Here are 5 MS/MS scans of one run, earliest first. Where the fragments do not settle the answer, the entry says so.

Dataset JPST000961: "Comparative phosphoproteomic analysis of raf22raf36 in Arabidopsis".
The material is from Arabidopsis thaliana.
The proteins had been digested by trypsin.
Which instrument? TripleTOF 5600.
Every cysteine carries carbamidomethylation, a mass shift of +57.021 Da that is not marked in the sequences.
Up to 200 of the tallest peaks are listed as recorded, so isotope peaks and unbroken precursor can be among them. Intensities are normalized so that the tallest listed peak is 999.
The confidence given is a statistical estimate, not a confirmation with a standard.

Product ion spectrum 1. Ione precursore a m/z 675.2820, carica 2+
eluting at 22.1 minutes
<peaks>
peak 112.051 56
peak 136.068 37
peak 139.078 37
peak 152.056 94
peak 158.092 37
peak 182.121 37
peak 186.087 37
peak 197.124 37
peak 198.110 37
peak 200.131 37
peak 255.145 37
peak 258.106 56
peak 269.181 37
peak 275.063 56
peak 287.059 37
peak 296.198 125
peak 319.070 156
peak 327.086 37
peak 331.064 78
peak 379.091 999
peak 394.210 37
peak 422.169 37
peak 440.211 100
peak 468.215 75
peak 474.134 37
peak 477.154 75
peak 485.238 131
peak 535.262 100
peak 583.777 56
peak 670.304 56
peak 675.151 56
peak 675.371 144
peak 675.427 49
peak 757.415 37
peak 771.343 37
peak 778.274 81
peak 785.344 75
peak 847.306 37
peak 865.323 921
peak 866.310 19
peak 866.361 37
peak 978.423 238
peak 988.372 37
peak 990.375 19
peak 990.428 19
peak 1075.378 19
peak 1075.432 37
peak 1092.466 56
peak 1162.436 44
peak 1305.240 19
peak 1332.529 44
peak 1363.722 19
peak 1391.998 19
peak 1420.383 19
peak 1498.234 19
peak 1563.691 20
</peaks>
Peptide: GEANISY(ph)ICSR
Match probability: 90%
Other contenders: n/a
Assignments: 535.262 = y4, 865.323 = y6, 978.423 = y7, 1092.466 = y8, 258.106 = b3, 485.238 = b5, 158.092 = y1-NH3, 847.306 = y6-H2O, 1075.432 = y8-NH3, 468.215 = b5-NH3

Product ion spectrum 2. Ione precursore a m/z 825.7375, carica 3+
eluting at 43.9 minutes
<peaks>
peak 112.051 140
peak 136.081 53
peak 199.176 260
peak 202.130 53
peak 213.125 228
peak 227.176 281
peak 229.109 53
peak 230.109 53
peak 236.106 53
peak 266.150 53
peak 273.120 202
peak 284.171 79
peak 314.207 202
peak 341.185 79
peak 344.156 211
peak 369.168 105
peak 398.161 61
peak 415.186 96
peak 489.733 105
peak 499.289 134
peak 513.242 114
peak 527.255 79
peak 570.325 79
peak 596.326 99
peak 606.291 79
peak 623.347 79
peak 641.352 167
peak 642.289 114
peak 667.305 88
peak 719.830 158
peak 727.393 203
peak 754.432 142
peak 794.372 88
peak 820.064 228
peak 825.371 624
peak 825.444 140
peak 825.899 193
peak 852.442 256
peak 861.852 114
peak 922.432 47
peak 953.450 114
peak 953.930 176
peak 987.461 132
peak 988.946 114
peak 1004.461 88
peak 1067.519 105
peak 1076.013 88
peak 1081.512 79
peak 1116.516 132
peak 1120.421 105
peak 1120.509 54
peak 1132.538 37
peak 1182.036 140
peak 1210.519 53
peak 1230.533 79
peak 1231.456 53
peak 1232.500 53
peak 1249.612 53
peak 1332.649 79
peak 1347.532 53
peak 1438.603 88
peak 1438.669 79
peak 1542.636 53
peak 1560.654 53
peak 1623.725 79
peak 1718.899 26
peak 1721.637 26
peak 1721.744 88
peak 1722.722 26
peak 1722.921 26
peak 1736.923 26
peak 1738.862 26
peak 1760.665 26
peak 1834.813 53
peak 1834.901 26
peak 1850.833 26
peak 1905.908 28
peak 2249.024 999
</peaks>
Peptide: ILSGQAAIGSETVQTS(ph)PIENDHK
Match probability: 80%
Other contenders: ILSGQAAIGSETVQT(ph)SPIENDHK, 10%
Positional isomers that this scan does not fully resolve.
Assignments for the first candidate: 284.171 = y2, 513.242 = y4, 642.289 = y5, 1721.744 = y15, 1834.813 = y16, 953.450 = y17++, 988.946 = y18++, 1081.512 = y20++, 2249.024 = y21, 227.176 = b2, 314.207 = b3, 499.289 = b5, 570.325 = b6, 641.352 = b7, 754.432 = b8, 1230.533 = y10-H2O, 1249.612 = y11-H3PO4, 1560.654 = y13-NH3, 1076.013 = y21-H3PO4++, 1116.516 = y21-NH3++, 623.347 = b7-H2O, 820.064 = precursor-NH3+++, 273.120 = int(SGQ), 344.156 = int(SGQA)

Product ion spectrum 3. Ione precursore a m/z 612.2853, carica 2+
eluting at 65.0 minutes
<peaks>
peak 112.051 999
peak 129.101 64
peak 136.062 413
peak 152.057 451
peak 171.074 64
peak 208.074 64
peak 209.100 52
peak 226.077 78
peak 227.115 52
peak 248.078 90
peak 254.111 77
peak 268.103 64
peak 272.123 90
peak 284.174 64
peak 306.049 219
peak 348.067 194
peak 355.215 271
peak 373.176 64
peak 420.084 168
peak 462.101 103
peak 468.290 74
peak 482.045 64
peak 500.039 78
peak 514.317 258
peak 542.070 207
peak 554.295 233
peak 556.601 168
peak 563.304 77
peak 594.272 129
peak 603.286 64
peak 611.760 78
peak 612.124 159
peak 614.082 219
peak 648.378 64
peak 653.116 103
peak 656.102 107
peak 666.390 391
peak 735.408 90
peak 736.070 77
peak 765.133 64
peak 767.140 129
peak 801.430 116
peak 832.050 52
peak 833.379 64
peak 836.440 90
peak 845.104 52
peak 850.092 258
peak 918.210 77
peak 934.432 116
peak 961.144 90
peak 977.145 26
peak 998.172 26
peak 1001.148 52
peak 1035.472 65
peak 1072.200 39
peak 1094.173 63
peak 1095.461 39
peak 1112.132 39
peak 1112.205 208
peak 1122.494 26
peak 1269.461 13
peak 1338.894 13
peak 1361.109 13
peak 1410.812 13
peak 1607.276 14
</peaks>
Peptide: TSTTS(ph)PTIAHK
Match probability: 99%
Other contenders: n/a
Assignments: 284.174 = y2, 355.215 = y3, 468.290 = y4, 666.390 = y6, 833.379 = y7, 934.432 = y8, 1035.472 = y9, 1122.494 = y10, 129.101 = y1-H2O, 648.378 = y6-H2O, 735.408 = y7-H3PO4, 171.074 = b2-H2O, 272.123 = b3-H2O, 373.176 = b4-H2O, 563.304 = precursor-H3PO4++, 603.286 = precursor-H2O++

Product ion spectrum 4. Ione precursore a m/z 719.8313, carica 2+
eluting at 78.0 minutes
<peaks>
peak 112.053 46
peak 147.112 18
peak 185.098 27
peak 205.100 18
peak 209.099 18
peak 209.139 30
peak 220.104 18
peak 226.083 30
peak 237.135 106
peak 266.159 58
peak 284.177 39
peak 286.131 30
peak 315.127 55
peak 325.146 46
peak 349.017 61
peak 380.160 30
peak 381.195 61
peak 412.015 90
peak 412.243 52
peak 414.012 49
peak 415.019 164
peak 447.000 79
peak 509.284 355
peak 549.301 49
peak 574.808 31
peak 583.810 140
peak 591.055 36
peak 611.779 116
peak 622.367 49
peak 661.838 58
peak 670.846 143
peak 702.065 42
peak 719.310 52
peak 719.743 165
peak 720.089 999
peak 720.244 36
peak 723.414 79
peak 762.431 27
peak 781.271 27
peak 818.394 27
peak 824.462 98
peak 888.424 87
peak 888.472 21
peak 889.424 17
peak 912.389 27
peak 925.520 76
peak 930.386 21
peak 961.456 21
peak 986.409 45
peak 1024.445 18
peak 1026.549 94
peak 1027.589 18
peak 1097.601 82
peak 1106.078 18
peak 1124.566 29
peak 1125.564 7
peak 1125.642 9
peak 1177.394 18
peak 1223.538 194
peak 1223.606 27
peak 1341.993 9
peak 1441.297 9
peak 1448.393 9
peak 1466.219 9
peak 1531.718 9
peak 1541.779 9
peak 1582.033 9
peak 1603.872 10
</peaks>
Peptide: SSS(ph)ATTTTLPQHK
Match probability: 75%
Other contenders: S(ph)SSATTTTLPQHK, 20%
Positional isomers that this scan does not fully resolve.
Assignments for the first candidate: 147.112 = y1, 284.177 = y2, 509.284 = y4, 622.367 = y5, 723.414 = y6, 824.462 = y7, 925.520 = y8, 1026.549 = y9, 1097.601 = y10, 549.301 = y10++, 930.386 = b9, 266.159 = y2-H2O, 583.810 = y11-H3PO4++, 315.127 = b4-H3PO4, 912.389 = b9-H2O, 670.846 = precursor-H3PO4++

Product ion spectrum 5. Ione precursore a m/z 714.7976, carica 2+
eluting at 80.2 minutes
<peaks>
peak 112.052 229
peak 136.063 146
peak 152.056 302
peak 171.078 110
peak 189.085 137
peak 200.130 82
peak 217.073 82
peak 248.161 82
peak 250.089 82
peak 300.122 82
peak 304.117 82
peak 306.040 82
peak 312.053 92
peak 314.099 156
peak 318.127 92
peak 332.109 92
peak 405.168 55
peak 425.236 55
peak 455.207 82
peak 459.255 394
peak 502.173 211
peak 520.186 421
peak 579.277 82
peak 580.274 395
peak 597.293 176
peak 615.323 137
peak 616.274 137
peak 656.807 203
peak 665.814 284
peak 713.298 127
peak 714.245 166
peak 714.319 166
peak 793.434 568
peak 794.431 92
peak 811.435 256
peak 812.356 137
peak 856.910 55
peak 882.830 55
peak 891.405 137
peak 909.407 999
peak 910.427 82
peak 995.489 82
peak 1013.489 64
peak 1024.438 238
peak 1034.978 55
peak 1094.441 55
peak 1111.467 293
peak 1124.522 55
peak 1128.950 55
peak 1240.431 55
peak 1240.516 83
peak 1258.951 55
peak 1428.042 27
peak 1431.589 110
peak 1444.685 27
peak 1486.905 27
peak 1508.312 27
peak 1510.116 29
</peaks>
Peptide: TSESDPVSS(ph)PNTK
Match probability: 85%
Other contenders: TSESDPVS(ph)SPNTK, 15%
Positional isomers that this scan does not fully resolve.
Assignments for the first candidate: 248.161 = y2, 459.255 = y4, 812.356 = y7, 909.407 = y8, 455.207 = y8++, 1024.438 = y9, 1111.467 = y10, 1240.516 = y11, 189.085 = b2, 318.127 = b3, 405.168 = b4, 520.186 = b5, 811.435 = y8-H3PO4, 891.405 = y8-H2O, 1013.489 = y10-H3PO4, 1094.441 = y10-NH3, 171.078 = b2-H2O, 300.122 = b3-H2O, 502.173 = b5-H2O, 665.814 = precursor-H3PO4++, 304.117 = int(SES), 314.099 = int(ESD-H2O), 332.109 = int(ESD)